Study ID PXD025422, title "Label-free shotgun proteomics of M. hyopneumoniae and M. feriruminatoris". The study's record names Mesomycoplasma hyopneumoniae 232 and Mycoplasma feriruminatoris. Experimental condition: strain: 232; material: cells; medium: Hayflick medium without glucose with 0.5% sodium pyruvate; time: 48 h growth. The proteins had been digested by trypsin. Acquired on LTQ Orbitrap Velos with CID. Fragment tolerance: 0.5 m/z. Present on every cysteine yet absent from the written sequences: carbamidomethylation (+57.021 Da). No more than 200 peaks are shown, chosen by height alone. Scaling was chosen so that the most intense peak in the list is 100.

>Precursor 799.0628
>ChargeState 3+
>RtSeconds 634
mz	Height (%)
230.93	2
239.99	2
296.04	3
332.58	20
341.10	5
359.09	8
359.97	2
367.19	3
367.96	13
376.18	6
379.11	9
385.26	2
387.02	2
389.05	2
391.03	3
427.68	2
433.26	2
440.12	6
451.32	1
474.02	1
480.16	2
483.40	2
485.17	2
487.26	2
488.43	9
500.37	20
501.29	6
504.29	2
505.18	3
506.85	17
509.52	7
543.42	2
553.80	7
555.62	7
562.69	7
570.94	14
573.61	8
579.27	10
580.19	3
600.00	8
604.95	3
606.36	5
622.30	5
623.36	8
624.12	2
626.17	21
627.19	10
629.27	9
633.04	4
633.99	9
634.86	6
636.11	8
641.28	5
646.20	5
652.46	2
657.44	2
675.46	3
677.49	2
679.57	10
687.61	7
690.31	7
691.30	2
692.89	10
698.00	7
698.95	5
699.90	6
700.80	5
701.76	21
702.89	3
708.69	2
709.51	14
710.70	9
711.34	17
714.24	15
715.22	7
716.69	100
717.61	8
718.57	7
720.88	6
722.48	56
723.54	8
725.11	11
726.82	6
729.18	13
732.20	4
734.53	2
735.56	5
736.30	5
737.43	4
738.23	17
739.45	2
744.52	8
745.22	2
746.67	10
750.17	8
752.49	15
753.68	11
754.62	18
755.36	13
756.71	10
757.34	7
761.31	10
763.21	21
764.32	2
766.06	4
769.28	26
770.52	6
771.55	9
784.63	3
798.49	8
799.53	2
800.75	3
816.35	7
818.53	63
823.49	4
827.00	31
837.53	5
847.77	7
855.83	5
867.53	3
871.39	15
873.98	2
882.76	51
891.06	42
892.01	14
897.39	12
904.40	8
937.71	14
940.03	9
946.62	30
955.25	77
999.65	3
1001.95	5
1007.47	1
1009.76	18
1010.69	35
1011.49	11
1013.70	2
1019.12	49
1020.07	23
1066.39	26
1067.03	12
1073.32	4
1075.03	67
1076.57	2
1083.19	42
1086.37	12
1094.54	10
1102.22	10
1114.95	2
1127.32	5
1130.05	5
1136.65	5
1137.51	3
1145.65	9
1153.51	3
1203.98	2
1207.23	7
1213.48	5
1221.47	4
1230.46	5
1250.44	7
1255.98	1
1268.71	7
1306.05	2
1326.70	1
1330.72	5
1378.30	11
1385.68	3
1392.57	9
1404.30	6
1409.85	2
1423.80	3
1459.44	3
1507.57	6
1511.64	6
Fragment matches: 500.37 (y4) | 506.85 (y8^2+) | 570.94 (y9^2+ +Q) | 1268.71 (y10 +Q) | 763.21 (y12^2+ +QQ) | 827.00 (y13^2+ +Q) | 891.06 (y14^2+ +Q) | 955.25 (y15^2+ +Q) | 1019.12 (y16^2+ +Q) | 1083.19 (y17^2+ +Q) | 722.48 (y17^3+) | 359.09 (b3 +TEQ) | 871.39 (b7) | 1511.64 (b12) | 341.10 (b3-18) | 756.71 (b12^2+ or y6) | 359.97 (b3 M+1) | 501.29 (y4 M+1)
What it could be:
#1 TEQQQQQQQQQQQQQPQKK - 99%
Elemental formula: C96H159N35O37
Error: +1.2 ppm
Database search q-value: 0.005
Neutral mass: 2394.167 Da
Residues whose order the peaks leave open: T1-E2, P16-K19